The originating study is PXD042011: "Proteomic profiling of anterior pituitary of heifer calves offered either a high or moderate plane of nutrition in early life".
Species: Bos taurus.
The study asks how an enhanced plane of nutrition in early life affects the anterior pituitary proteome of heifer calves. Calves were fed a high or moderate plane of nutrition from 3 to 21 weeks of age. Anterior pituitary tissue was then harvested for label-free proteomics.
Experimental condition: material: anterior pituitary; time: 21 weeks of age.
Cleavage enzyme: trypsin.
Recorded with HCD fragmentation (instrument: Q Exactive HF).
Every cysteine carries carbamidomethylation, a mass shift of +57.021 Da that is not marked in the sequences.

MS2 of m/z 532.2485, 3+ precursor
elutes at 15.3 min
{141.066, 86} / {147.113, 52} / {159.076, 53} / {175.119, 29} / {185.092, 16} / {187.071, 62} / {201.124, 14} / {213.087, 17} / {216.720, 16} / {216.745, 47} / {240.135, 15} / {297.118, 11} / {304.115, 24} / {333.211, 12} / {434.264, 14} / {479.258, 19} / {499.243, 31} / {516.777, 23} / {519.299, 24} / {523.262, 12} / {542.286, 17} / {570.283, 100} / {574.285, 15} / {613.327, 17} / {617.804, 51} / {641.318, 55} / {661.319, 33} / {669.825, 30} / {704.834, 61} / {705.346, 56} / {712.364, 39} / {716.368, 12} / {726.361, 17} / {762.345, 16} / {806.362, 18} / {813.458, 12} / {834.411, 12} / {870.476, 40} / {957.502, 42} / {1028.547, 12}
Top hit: ADSSSDEAVVDTSRR
Conf.: 99%
Also possible: -
Chemical formula: C61H103N21O29
Intensity explained: 33%
Bond coverage: 8 of 14
From protein: Laminin subunit alpha-4 (LAMA4, A0A3Q1N9E9)
Residues: 683-697
Organism: Bos taurus
Residues whose order the peaks leave open: E7-D11, T12-R14
Labelled peaks: {"a2": 159.076, "y1": 175.119, "b2": 187.071, "internal DTS": 304.115, "y9^2": 516.777, "y4": 519.299, "y10^2": 574.285, "y11^2": 617.804, "y12^2": 661.319, "y13^2": 704.834, "y6-NH3": 716.368, "y14^2": 762.345}